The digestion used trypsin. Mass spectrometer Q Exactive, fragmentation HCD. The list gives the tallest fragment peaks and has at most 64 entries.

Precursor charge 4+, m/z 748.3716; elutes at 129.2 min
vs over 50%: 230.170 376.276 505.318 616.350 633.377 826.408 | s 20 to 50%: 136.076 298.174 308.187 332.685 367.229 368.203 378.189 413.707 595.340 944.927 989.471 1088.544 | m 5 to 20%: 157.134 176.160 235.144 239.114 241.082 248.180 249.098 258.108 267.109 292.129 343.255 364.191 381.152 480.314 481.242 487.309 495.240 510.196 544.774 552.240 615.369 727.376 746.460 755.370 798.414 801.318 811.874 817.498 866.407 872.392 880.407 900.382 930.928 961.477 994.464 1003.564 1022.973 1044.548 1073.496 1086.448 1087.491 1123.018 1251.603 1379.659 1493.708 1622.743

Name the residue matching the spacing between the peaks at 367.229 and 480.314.
For a gap of 113.085, the match is leucine or isoleucine (L/I), with residue mass 113.084.

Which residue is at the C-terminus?
Lysine, i.e. K.

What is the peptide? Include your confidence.
(tmt)-HIDC(cam)AYVYQNEHEVGEAIQEK(tmt) [0.99]

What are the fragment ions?
376.276 (y1), 505.318 (y2), 633.377 (y3), 826.408 (b5), 230.170 (tag ion), 378.189 (b4^2+), 136.076 (immonium Y), 989.471 (b6), 413.707 (b5^2+), 1088.544 (b7), 595.340 (b3), 944.927 (b13^2+), 308.187 (y3-18^2+), 367.229 (b1), 298.174 (b3^2+), 1087.491 (b16^2+), 746.460 (y4), 487.309 (y2-18), 480.314 (b2), 1622.743 (b11), 880.407 (b12^2+), 994.464 (b14^2+), 755.370 (b4), 495.240 (b6^2+), 1022.973 (b15^2+), 267.109 (int(EH)), 615.369 (y3-18), 1251.603 (b8), 961.477 (a6), 798.414 (a5), 1379.659 (b9), 1493.708 (b10), 258.108 (int(QE)), 510.196 (int(NEHE)), 811.874 (b11^2+), 249.098 (int(EH-18)), 1003.564 (y7), 381.152 (int(NEH)), 544.774 (b7^2+), 817.498 (y5), 727.376 (a4), 292.129 (int(YQ)), 1123.018 (b17^2+), 239.114 (int(EH-28))